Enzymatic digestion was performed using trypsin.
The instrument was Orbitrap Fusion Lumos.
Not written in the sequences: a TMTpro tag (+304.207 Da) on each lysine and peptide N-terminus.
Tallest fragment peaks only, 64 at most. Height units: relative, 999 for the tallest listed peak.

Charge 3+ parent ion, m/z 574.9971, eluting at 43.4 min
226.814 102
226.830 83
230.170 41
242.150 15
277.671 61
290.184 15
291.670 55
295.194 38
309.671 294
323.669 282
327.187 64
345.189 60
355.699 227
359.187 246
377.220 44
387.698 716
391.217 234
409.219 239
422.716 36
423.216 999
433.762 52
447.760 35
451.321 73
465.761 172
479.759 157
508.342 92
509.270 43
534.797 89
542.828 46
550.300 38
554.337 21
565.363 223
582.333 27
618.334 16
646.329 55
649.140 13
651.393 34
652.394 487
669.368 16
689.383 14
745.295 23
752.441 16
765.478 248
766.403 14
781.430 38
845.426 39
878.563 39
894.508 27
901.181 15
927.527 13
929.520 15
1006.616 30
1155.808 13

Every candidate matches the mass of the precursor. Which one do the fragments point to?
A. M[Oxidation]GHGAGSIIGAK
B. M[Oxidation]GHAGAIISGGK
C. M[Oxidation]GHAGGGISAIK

Pick B, M[Oxidation]GHAGAIISGGK.

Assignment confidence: almost certain
Fragment matches:
* 242.150 = int GAI
* 323.669 = b3^2+
* 359.187 = b4^2+
* 387.698 = b5^2+
* 423.216 = b6^2+
* 451.321 = y1
* 479.759 = b7^2+
* 508.342 = y2
* 509.270 = b2
* 565.363 = y3
* 582.333 = b3-CH4SO
* 618.334 = a3
* 646.329 = b3
* 652.394 = y4
* 765.478 = y5
* 781.430 = b6-CH4SO
* 845.426 = b6
* 878.563 = y6
* 894.508 = b7-CH4SO
* 1006.616 = y8